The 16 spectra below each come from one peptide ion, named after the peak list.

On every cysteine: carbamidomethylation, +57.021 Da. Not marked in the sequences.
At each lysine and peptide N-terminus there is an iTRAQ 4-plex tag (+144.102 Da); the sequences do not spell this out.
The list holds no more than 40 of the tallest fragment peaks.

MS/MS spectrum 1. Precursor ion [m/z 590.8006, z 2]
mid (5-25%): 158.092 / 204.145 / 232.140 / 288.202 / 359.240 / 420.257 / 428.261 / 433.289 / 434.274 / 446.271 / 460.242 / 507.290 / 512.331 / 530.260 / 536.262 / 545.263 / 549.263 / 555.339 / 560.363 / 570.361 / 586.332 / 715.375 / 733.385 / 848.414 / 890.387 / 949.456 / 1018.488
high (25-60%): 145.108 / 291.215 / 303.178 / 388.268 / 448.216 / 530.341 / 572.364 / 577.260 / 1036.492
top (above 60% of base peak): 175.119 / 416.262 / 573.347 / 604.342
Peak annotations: 604.342 [y4], 448.216 [b3], 291.215 [y1], 577.260 [b4], 145.108 [tag ion], 715.375 [y5-H2O], 232.140 [b1], 733.385 [y5], 420.257 [y2], 507.290 [y3], 204.145 [a1], 949.456 [y7], 549.263 [a4], 848.414 [y6], 890.387 [b7], 586.332 [y4-H2O]
Peptide: STDEPSEK (99%)
Species: Mus musculus
Order taken from the database: none

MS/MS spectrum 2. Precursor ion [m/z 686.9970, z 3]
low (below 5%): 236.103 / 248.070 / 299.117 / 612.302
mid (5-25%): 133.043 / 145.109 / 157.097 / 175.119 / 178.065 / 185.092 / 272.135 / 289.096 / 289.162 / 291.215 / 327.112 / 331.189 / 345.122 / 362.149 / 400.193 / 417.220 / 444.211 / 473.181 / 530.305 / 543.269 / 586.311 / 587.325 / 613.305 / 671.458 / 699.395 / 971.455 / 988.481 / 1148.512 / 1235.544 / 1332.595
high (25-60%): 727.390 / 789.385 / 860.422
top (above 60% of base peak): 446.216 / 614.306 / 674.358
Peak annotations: 614.306 [b4], 446.216 [b2], 674.358 [y6], 789.385 [y7], 860.422 [y8], 727.390 [b5], 587.325 [y5], 699.395 [a5], 988.481 [y9], 331.189 [b1], 586.311 [a4], 327.112 [internal PSC-H2O], 971.455 [y9-NH3], 133.043 [C(cam) immonium], 175.119 [y1], 1235.544 [y11], 185.092 [internal PS], 417.220 [y3], 289.096 [internal CQ], 145.109 [tag ion], 543.269 [b3], 157.097 [internal PS-CO], 473.181 [internal PSCQ], 1148.512 [y10], 289.162 [y2], 1332.595 [y12], 272.135 [y2-NH3], 400.193 [y3-NH3], 530.305 [y4], 345.122 [internal PSC], 248.070 [internal SC]
Peptide: WDPAIPSCQADSGLQNR (99%)
Species: Mus musculus
Order taken from the database: none

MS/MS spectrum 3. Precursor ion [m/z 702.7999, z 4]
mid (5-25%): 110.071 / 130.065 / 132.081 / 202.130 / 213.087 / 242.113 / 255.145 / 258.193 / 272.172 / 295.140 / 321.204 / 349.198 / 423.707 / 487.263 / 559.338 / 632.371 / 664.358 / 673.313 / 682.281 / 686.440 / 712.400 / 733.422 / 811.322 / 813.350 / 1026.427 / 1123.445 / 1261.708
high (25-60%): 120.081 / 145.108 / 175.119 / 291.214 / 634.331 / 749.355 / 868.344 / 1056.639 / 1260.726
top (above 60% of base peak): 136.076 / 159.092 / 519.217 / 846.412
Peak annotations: 136.076 [Y immonium], 159.092 [W immonium], 846.412 [y7], 519.217 [b4], 634.331 [y5], 868.344 [b7], 749.355 [y6], 145.108 [tag ion], 175.119 [y1], 120.081 [F immonium], 811.322 [b6], 423.707 [y7^2], 682.281 [b5], 242.113 [internal PGS], 255.145 [y2-NH3], 213.087 [internal PD], 272.172 [y2], 487.263 [y4]
Peptide: DGSDYEGWCWPGSASYPDFTNPR (90%)
Species: Mus musculus
Order taken from the database: D1-D4, W8-Y16, T20-N21

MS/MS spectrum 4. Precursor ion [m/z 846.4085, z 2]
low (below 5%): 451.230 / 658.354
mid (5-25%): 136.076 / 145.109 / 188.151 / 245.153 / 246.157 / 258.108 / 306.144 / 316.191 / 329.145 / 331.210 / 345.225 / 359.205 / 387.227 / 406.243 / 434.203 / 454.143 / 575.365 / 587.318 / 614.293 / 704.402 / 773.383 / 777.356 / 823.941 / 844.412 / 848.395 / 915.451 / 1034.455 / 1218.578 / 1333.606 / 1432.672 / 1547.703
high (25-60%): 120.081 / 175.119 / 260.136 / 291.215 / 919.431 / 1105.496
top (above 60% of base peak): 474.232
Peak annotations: 474.232 [b3], 260.136 [b1], 919.431 [y7], 175.119 [y1], 120.081 [F immonium], 1105.496 [y9], 136.076 [Y immonium], 1218.578 [y10], 359.205 [b2], 1034.455 [y8], 587.318 [b4], 773.383 [b6], 1333.606 [y11], 844.412 [b7], 258.108 [internal ADA], 145.109 [tag ion], 915.451 [b8], 1432.672 [y12], 331.210 [a2], 434.203 [y3-NH3], 777.356 [y5], 614.293 [y4], 329.145 [internal ADAA], 848.395 [y6], 306.144 [internal AAY], 451.230 [y3], 658.354 [b5]
Peptide: DVDIADAAYYFER (99%)
Species: Mus musculus
Order taken from the database: F11-E12

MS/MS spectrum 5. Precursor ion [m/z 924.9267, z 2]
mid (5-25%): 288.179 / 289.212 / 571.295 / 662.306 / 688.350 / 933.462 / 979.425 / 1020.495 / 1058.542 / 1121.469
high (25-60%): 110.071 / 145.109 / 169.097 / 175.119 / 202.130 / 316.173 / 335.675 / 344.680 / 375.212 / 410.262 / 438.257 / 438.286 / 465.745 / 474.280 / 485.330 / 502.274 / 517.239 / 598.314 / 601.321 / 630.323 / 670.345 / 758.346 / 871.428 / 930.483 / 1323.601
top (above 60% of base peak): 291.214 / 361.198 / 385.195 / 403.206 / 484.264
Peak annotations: 361.198 [y2], 175.119 [y1], 145.109 [tag ion], 517.239 [b3], 110.071 [H immonium], 630.323 [b4]
Peptide: EENIVHSYPCDWR (90%)
Species: Mus musculus
Order taken from the database: E1-N3, V5-D11

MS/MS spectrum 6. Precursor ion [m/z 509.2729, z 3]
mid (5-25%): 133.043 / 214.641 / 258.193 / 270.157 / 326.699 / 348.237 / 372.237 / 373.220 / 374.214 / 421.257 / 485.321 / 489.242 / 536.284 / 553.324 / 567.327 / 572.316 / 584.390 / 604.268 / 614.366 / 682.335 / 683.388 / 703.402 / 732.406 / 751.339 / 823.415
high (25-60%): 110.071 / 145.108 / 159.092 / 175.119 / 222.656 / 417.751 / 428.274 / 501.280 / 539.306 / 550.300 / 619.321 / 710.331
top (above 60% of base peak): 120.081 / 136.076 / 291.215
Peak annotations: 291.215 [y1], 120.081 [F immonium], 136.076 [Y immonium], 428.274 [y2], 710.331 [b4], 550.300 [b3], 539.306 [y3-NH3], 110.071 [H immonium], 145.108 [tag ion], 214.641 [y2^2], 823.415 [b5], 133.043 [C(cam) immonium], 258.193 [b1], 682.335 [a4], 703.402 [y4], 421.257 [b2], 270.157 [y3-NH3^2]
Peptide: LYECLFQHK (99%)
Species: Mus musculus
Order taken from the database: F6-Q7

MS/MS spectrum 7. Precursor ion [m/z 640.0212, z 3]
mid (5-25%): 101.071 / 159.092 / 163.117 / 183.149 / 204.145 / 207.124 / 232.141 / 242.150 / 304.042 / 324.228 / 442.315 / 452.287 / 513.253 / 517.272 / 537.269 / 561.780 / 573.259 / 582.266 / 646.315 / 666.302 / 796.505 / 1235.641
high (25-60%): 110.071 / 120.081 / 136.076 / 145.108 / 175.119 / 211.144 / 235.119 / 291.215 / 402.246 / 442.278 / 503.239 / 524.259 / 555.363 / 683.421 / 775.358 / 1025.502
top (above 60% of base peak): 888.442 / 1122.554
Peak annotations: 1122.554 [y9], 888.442 [y7], 683.421 [b5], 442.278 [b3], 775.358 [y6], 555.363 [b4], 110.071 [H immonium], 402.246 [y3], 235.119 [internal PH], 175.119 [y1], 145.108 [tag ion], 1025.502 [y8], 211.144 [internal PL], 207.124 [internal PH-CO], 452.287 [internal PLLQ], 232.141 [b1], 796.505 [b6], 183.149 [internal PL-CO], 646.315 [y5], 513.253 [y8^2], 517.272 [y4], 204.145 [a1], 242.150 [internal LQ], 1235.641 [y10], 561.780 [y9^2], 324.228 [internal PLL], 101.071 [Q immonium]
Peptide: SPLLQLPHIEEDNLR (99%)
Species: Mus musculus
Order taken from the database: P2-L3, N13-L14

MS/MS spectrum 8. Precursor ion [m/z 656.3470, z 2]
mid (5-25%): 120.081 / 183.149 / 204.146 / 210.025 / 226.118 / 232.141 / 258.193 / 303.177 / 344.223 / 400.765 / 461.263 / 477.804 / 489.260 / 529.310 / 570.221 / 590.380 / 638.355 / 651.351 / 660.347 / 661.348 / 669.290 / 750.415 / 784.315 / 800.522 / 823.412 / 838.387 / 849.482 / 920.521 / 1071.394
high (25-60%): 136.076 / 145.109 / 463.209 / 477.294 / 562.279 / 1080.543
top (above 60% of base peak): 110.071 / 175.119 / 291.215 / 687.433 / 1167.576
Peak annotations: 175.119 [y1], 145.109 [tag ion], 1080.543 [y9], 463.209 [b3], 562.279 [b4], 232.141 [b1], 750.415 [y6], 120.081 [F immonium], 920.521 [y8], 849.482 [y7], 661.348 [b5], 651.351 [y5], 204.146 [a1]
Peptide: SCAVVTFIDR (99%)
Species: Mus musculus
Order taken from the database: T6-D9

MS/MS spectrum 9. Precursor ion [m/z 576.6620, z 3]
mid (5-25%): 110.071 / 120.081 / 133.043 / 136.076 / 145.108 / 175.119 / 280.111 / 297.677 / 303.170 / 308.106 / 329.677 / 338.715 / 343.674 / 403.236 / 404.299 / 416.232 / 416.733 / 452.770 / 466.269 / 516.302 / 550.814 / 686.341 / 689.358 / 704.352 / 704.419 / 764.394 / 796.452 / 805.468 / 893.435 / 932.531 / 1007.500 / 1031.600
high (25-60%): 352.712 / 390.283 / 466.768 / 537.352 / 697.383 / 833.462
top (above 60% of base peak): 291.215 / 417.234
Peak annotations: 417.234 [b5^2], 291.215 [y1], 466.768 [b6^2], 833.462 [b5], 697.383 [y4], 390.283 [y2], 352.712 [b4^2], 537.352 [y3], 120.081 [F immonium], 932.531 [b6], 796.452 [y5], 145.108 [tag ion], 704.419 [b4], 280.111 [internal CF-CO], 516.302 [b7^2], 133.043 [C(cam) immonium], 1031.600 [b7], 805.468 [a5], 308.106 [internal CF]
Peptide: SKAEEVVCFVK (99%)
Order taken from the database: S1-E4

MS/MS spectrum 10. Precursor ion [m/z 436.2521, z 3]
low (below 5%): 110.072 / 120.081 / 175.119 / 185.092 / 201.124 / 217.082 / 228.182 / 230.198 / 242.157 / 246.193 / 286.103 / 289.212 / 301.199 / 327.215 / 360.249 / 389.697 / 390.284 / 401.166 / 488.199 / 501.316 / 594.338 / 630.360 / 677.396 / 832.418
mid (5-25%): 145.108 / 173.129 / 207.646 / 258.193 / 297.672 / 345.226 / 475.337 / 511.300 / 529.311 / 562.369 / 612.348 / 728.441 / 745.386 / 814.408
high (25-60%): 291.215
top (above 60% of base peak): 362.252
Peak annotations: 362.252 [y2], 291.215 [y1], 345.226 [b2], 511.300 [b4-H2O], 745.386 [b6], 145.108 [tag ion], 475.337 [y3], 529.311 [b4], 173.129 [internal SL-CO], 562.369 [y4], 258.193 [b1], 612.348 [b5-H2O], 814.408 [b7-H2O], 230.198 [a1], 832.418 [b7], 488.199 [internal PSTDS], 327.215 [b2-H2O], 630.360 [b5], 677.396 [y5], 217.082 [internal TD], 185.092 [internal SP], 501.316 [a4], 401.166 [internal PSTD], 201.124 [internal SL]
Peptide: ISPSTDSLAK (99%)
Order taken from the database: P3-S4

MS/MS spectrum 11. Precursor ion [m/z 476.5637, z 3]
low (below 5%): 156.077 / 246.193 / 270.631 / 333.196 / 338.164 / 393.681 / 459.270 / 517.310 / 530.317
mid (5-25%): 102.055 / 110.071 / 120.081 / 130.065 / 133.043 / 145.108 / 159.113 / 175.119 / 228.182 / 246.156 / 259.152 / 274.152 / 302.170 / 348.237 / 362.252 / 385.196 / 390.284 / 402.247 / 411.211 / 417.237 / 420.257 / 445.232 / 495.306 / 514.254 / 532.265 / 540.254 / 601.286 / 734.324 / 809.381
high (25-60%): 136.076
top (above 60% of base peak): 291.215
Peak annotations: 291.215 [y1], 417.237 [a3], 390.284 [y2], 145.108 [tag ion], 445.232 [b3], 514.254 [b4-H2O], 532.265 [b4], 133.043 [C(cam) immonium], 734.324 [b6], 601.286 [b5-H2O], 259.152 [b2]
Peptide: GGWSSDGCSVK (99%)
Species: Mus musculus
Order taken from the database: G1-G2, S5-D6, G7-S9

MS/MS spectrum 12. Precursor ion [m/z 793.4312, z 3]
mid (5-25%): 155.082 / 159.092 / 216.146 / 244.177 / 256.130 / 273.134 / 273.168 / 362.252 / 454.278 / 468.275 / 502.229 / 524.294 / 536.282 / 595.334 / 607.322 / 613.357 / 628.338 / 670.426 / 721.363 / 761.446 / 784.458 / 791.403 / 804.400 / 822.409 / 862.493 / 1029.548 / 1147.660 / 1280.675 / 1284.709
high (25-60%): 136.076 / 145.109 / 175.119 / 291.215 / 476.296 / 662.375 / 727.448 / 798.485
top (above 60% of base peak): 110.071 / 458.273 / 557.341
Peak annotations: 110.071 [H immonium], 458.273 [b3], 557.341 [b4], 727.448 [b6], 291.215 [y1], 798.485 [b7], 662.375 [y4], 145.109 [tag ion], 136.076 [Y immonium], 476.296 [y3], 159.092 [W immonium], 670.426 [b5], 362.252 [y2], 1280.675 [y10], 468.275 [b8^2], 761.446 [y5], 862.493 [y6], 244.177 [b1], 155.082 [internal PG], 256.130 [internal PGT]
Peptide: VVDVIGAHYPGTYTVWNAK (99%)
Species: Mus musculus
Order taken from the database: V2-D3, P10-Y13

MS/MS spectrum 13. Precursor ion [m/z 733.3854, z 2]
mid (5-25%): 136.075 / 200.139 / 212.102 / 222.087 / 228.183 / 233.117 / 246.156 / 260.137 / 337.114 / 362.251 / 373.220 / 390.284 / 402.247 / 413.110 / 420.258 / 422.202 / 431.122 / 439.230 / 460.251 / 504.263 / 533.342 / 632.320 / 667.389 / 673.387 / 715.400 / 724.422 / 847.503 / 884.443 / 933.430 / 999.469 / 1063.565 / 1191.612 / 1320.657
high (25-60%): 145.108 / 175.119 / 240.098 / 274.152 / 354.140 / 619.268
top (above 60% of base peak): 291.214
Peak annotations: 291.214 [y1], 619.268 [b4], 145.108 [tag ion], 274.152 [b1], 420.258 [y2], 246.156 [a1], 402.247 [y2-H2O], 847.503 [y6], 933.430 [b7], 1063.565 [y8], 533.342 [y3]
Peptide: EETDLSNIEK (99%)
Species: Mus musculus
Order taken from the database: T3-D4, L5-N7

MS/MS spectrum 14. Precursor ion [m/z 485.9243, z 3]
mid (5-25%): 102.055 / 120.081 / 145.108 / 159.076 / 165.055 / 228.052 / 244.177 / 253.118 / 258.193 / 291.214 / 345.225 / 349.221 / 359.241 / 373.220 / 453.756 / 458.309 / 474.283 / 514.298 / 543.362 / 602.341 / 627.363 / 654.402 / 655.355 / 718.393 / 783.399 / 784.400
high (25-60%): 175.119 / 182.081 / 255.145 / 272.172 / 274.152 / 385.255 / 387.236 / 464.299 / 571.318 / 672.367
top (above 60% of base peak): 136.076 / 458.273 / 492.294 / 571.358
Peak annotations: 136.076 [Y immonium], 492.294 [b3], 571.318 [y5], 272.172 [y2], 255.145 [y2-NH3], 672.367 [y6], 464.299 [a3], 385.255 [y3], 175.119 [y1], 474.283 [b3-H2O], 655.355 [b4], 145.108 [tag ion], 120.081 [F immonium], 345.225 [b2], 627.363 [a4], 514.298 [y4], 102.055 [E immonium], 258.193 [b1], 784.400 [b5], 783.399 [y7-H2O], 159.076 [internal TG]
Peptide: LSFYETGEIPR (99%)
Species: Mus musculus
Order taken from the database: none

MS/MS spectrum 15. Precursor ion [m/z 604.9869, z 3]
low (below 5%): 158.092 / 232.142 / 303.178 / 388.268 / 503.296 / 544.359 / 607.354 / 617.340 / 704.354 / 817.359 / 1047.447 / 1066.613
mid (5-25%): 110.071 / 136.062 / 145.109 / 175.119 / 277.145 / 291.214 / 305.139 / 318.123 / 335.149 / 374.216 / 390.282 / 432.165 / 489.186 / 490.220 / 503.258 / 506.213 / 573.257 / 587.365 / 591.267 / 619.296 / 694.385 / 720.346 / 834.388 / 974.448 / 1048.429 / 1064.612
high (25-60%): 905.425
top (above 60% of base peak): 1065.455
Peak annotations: 291.214 [y1], 145.109 [tag ion], 110.071 [H immonium], 694.385 [y5], 232.142 [b1], 617.340 [b5], 503.296 [b4], 607.354 [y4]
Peptide: STVANLHDHSSQTK (90%)
Species: Mus musculus
Order taken from the database: T2-A4, L6-H9, S11-T13

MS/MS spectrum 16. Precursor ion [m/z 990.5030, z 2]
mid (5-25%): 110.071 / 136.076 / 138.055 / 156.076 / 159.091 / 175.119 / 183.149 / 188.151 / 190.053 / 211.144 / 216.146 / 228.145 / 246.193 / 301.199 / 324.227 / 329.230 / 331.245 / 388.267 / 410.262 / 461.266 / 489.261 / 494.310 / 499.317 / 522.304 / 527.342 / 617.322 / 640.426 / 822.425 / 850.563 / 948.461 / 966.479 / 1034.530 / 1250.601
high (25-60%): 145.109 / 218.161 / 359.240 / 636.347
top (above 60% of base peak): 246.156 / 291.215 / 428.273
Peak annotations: 145.109 [tag ion], 175.119 [y1], 1034.530 [y9], 216.146 [b1], 617.322 [b4], 1250.601 [y11], 489.261 [b3], 188.151 [a1], 329.230 [b2], 461.266 [a3]
Peptide: ALCQITDSTMLQAVER (90%)
Species: Mus musculus
Order taken from the database: T6-D7, S8-E15

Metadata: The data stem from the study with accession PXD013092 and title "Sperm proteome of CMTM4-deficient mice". The sample was prepared from Mus musculus. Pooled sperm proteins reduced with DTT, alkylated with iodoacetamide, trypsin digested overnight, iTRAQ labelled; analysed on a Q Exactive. Sample conditions: material: sperm; itraq mix: Cmtm4 knockout and wild type. Protein cleavage by trypsin. Instrument of acquisition: Q Exactive.